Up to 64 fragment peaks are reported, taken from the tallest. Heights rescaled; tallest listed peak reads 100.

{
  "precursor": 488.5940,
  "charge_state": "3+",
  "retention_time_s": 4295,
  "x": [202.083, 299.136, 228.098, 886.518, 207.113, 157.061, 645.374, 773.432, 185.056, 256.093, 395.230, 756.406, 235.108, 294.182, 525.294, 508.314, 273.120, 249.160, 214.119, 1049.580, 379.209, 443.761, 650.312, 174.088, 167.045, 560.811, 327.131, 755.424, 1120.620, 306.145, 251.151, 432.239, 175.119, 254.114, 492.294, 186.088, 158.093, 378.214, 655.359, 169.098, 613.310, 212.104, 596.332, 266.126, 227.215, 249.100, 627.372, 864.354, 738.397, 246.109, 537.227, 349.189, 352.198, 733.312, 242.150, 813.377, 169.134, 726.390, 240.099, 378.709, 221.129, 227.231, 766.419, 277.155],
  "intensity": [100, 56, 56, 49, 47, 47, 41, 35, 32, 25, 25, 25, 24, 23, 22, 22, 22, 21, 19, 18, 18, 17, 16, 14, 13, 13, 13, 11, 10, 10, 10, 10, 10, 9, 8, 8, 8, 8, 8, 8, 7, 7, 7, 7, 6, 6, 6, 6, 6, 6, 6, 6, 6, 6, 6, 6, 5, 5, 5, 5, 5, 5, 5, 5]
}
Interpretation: SNAAAYLQHLTFK 0.99
Modifications: none | Elemental formula: C67H102N18O19 | Precursor mass error: +2.3 ppm | Matched intensity: 67% | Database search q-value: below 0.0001 | Taxon: Danio rerio | Residues whose order the peaks leave open: S1-N2, F12-K13
Marked peaks:
158.093  int NA-CO
174.088  a2+
185.056  b2-NH3+
186.088  int NA
202.083  b2+
207.113  int AY-CO
214.119  int AAA
235.108  int AY
242.150  int LQ
251.151  int HL
256.093  b3-NH3+
266.126  int QH
273.120  b3+
277.155  y2-NH3+
294.182  y2+
306.145  int AAY
327.131  b4-NH3+
352.198  int HLT
378.214  y6-H2O++
378.709  y6-NH3++
379.209  int LQH
395.230  y3+
443.761  y7++
492.294  int LQHL
508.314  y4+
525.294  y8++
560.811  y9++
596.332  y10++
645.374  y5+
755.424  y6-H2O+
756.406  y6-NH3+
773.432  y6+
886.518  y7+
1049.580  y8+
1120.620  y9+

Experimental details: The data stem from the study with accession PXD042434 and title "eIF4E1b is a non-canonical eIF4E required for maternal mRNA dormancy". Taxon: Danio rerio. Enzymatic digestion was performed using trypsin. MS/MS fragmentation: HCD.